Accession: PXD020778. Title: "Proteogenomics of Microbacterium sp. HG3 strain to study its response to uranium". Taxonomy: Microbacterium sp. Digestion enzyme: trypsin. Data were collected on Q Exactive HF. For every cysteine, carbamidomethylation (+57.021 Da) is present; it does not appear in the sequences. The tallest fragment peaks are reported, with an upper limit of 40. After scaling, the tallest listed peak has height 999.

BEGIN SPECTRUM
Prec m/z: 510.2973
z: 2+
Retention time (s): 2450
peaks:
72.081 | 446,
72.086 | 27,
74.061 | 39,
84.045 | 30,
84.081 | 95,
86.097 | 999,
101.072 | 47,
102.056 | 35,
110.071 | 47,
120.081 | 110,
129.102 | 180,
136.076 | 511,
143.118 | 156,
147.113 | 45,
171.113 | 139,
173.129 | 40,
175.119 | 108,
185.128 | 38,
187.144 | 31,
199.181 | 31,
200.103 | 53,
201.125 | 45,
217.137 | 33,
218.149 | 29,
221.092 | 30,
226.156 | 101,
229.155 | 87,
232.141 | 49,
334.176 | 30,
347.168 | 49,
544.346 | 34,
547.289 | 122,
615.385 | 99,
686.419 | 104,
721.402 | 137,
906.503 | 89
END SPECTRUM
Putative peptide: IGYAAAAALAK (prob. 99%)
Chemical formula: C47H78N12O13
Calculated mass: 1018.5811 Da
Explained intensity: 65%
Termini: one end was not made by the enzyme
Order not fixed by the main ion series: A7-L9
What each peak is: 84.081 [imm(K-NH3)], 86.097 [imm(L/I)], 129.102 [y1-H2O], 136.076 [imm(Y)], 143.118 [a2], 147.113 [y1], 171.113 [b2], 185.128 [internal-AL], 201.125 [y2-NH3], 218.149 [y2], 221.092 [internal-GY], 334.176 [b3], 544.346 [y6], 547.289 [b6], 615.385 [y7], 686.419 [y8], 906.503 [y10]